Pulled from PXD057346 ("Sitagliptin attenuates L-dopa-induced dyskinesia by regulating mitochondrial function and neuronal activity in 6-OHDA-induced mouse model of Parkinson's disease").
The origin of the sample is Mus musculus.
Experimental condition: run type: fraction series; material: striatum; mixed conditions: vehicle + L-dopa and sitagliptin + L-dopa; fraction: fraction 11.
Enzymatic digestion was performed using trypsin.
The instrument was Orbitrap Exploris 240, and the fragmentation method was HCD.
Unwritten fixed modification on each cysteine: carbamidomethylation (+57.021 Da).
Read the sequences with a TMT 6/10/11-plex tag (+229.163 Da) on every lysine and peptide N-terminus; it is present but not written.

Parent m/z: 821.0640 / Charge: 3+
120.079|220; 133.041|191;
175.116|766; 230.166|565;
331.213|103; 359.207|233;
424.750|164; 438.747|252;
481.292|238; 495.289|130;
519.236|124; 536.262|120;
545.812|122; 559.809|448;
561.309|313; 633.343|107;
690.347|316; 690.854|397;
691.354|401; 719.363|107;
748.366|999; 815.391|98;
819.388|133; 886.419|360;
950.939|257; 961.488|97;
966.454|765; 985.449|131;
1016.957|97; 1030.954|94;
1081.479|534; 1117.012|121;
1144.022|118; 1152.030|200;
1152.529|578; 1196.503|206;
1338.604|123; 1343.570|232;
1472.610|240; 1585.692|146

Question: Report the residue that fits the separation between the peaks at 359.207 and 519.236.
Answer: For a gap of 160.029, the match is cysteine (C) with carbamidomethylation, with residue mass 160.031.

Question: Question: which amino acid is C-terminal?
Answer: Arginine, written R.

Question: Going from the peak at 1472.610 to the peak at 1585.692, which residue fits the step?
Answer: gap=113.082; residue=leucine or isoleucine (L/I); residue mass=113.084

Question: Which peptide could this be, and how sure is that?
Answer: ECKIEFDDFEECLLR (prob. 0.99)

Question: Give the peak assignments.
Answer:
ion	m/z
b8(2+)	748.37
y1	175.12
y7	966.45
cleaved tag	230.17
y8	1081.48
b5(2+)	559.81
b7(2+) M+1	691.35
b7(2+)	690.85
b10(2+)	886.42
y5	690.35
y4	561.31
b11(2+)	950.94
b3(2+)	438.75
y11	1472.61
b1	359.21
y10	1343.57
F immonium	120.08
y9	1196.50
C(cam) immonium	133.04
y12	1585.69
y6	819.39
b4(2+)	495.29
b2	519.24
b6(2+)	633.34
a1	331.21
precursor-NH3(3+)	815.39
b12(2+)	1030.95

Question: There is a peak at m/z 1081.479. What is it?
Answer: The ion y8 accounts for m/z 1081.479: the last 8 residues (DFEECLLR), charge 1+.